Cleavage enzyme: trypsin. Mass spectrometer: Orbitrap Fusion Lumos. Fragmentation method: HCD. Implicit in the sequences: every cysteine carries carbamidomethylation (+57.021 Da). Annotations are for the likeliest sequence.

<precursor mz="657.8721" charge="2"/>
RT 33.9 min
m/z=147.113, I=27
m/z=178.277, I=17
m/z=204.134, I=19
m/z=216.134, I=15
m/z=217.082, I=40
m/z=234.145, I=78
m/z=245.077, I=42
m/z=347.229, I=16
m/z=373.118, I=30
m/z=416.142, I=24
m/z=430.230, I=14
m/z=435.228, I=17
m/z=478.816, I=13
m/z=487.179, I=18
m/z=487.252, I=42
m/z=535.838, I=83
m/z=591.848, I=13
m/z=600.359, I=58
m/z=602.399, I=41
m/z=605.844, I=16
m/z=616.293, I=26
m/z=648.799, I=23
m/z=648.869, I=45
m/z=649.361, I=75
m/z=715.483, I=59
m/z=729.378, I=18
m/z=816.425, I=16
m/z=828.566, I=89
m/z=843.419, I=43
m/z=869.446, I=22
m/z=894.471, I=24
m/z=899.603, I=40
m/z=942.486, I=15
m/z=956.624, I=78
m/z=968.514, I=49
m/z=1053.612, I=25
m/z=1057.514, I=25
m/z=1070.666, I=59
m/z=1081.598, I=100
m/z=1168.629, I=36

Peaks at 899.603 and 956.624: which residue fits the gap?
The gap amounts to 57.021; the matching residue is glycine (G) at residue mass 57.021.

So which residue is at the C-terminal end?
Lysine, i.e. K.

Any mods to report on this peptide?
Nope.

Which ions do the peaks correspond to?
y1 at 147.113, y2-H2O at 216.134, a2 at 217.082, y2 at 234.145, b2 at 245.077, y3 at 347.229, b4 at 416.142, b8^2 at 435.228, y9^2 at 478.816, b5 at 487.179, y10^2 at 535.838, y11-NH3^2 at 591.848, y11^2 at 600.359, y5 at 602.399, precursor-H2O^2 at 648.869, precursor-NH3^2 at 649.361, y6 at 715.483, y7 at 828.566, b8 at 869.446, y8 at 899.603, y9 at 956.624, b9 at 968.514, a10 at 1053.612, y10 at 1070.666, b10 at 1081.598, b11 at 1168.629

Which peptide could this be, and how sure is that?
DENGALIRVISK
Confidence: secure